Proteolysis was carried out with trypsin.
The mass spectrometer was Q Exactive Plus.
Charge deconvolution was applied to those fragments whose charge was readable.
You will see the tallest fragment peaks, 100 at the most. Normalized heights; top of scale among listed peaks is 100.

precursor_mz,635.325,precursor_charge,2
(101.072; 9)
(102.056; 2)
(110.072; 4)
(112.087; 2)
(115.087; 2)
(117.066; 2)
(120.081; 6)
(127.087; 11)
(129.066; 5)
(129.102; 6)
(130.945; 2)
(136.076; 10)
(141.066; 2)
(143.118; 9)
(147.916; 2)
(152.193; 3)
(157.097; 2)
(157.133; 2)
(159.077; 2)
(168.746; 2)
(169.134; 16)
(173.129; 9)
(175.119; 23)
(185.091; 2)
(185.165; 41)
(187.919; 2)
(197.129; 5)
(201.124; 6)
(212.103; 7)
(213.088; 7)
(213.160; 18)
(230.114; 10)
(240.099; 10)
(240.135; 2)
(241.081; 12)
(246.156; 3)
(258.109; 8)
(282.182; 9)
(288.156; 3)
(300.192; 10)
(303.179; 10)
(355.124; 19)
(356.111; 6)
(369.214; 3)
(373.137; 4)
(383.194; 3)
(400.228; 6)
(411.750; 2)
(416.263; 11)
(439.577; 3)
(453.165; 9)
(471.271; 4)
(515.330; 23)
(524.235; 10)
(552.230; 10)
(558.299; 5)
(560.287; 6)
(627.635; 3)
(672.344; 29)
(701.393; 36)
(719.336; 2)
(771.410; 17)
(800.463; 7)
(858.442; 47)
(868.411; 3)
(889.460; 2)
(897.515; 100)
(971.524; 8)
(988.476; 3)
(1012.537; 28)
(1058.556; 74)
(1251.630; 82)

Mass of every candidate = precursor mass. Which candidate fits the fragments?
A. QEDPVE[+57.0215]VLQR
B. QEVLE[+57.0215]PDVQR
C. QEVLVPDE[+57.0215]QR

A = QEDPVE[+57.0215]VLQR. Matched b and y ions per candidate: 10 for A, 5 for B and 4 for C.

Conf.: 90%
Interpreted peaks: 175.119: y1 | 303.179: y2 | 416.263: y3 | 515.330: y4 | 701.393: y5 | 800.463: y6 | 897.515: y7 | 1012.537: y8 | 258.109: b2 | 373.137: b3 | 240.099: b2-H2O | 241.081: b2-NH3 | 355.124: b3-H2O | 356.111: b3-NH3 | 453.165: b4-NH3 | 552.230: b5-NH3 | 101.072: a1 | 230.114: a2 | 383.194: int PVE[+57.0215] | 102.056: immonium E | 112.087: immonium R-NH3